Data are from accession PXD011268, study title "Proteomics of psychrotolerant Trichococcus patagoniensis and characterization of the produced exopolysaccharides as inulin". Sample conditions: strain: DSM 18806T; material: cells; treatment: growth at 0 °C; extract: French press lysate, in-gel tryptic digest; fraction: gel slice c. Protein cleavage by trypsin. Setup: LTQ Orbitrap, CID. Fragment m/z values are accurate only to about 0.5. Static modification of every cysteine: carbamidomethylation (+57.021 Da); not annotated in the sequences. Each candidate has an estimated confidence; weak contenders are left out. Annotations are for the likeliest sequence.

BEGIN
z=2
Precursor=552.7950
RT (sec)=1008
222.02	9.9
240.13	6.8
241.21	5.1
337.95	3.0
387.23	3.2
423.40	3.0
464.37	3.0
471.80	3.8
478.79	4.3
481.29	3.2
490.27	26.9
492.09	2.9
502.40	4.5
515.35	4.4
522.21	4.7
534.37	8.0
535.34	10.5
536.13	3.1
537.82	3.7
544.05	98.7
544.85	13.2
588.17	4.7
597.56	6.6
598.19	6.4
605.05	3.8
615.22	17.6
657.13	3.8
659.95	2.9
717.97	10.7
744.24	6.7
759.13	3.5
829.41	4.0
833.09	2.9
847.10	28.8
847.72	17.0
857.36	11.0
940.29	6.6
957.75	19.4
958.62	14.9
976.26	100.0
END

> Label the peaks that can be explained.
b2-H2O 240.13, b3 387.23, y4 490.27, parent-H2O++ 544.05, y5-NH3 588.17, b5-NH3 598.19, b5 615.22, b6 744.24, y7 847.10, b7 857.36, b8-H2O 940.29, y8 976.26

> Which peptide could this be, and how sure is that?
KEEIDELTK - 99%